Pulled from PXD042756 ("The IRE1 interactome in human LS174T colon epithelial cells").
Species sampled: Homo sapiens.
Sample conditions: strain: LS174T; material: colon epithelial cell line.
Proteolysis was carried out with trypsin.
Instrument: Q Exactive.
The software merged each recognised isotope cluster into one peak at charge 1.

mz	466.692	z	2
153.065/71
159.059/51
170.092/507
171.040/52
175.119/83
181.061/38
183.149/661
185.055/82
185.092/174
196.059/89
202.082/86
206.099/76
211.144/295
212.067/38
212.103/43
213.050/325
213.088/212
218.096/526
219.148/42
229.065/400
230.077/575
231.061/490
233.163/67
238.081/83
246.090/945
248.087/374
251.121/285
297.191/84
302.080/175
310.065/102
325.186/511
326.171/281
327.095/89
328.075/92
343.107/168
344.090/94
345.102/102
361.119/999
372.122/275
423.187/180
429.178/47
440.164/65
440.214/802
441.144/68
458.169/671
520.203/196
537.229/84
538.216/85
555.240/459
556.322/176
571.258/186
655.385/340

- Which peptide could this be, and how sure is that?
  NMDPLNDN
P(correct): 0.95

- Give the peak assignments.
  internal PL-CO: 183.149
internal DP-CO: 185.092
internal PL: 211.144
internal DP: 213.088
a2: 218.096
b2-NH3: 229.065
y2-H2O: 230.077
y2-NH3: 231.061
b2: 246.090
y2: 248.087
internal PLN: 325.186
internal DPL: 326.171
b3-H2O: 343.107
b3-NH3: 344.090
y3-NH3: 345.102
b3: 361.119
b4-H2O: 440.164
internal DPLN: 440.214
b4-NH3: 441.144
b4: 458.169
y5-NH3: 555.240
b5: 571.258

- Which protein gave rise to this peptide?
  Myosin-10 (MYH10, P35580), residues 595 to 602; it is shared, with other genes numbering 3.